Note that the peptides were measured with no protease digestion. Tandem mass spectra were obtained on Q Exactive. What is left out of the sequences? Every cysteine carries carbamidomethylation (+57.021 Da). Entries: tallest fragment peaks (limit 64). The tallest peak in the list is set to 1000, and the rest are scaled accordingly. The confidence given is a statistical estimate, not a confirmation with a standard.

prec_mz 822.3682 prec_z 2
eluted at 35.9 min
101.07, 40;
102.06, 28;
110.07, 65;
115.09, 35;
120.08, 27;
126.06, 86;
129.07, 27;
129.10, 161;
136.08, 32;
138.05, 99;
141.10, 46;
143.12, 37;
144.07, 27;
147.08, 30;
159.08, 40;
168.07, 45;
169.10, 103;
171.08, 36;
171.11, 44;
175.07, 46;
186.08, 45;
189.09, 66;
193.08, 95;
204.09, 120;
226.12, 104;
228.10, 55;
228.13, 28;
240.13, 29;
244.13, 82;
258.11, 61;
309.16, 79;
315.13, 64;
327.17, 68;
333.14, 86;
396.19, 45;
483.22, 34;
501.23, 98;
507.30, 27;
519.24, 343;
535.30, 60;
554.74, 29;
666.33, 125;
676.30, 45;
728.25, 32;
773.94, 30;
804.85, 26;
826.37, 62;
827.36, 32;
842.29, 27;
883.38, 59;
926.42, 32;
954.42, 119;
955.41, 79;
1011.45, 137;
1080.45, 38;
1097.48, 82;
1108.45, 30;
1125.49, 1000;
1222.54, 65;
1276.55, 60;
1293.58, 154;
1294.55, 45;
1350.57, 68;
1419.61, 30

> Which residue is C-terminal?
S, serine.

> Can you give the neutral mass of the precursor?
Evaluating 2 × (m/z − 1.00728) gives 1642.722 Da.

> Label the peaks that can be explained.
193.08	y2+ +SS
519.24	y6+
171.11	b2+ +AV
535.30	b5+ +INH
666.33	b6+ +M
826.37	b7+ +C
883.38	b8+ +G
954.42	b9+ +A
1011.45	b10+ +G
1125.49	b11+ +N
1222.54	b12+ +P
1293.58	b13+ +A
175.07	y2-H2O+
333.14	y4-H2O+
501.23	y6-H2O+
1108.45	b11-NH3+
554.74	b11-NH3++
1276.55	b13-NH3+
143.12	a2+
507.30	a5+
101.07	int(GA-CO)
129.07	int(GA)
141.10	int(PA-CO)
159.08	int(GT)
169.10	int(PA)
171.08	int(TS-H2O)
189.09	int(TS)
226.12	int(PAG)
228.13	int(IN)
327.17	int(PAGT)
110.07	H immonium

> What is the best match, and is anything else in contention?
AVINHMCGAGNPAGTSS
P(correct): 99%

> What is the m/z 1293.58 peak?
m/z 1293.58 is due to b13+, that is, the first 13 residues (AVINHMCGAGNPA), charge 1+.

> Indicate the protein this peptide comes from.
Pancreatic alpha-amylase 2a5 (Amy2a5, P00688), residues 112 to 128 (shared; other genes: 2).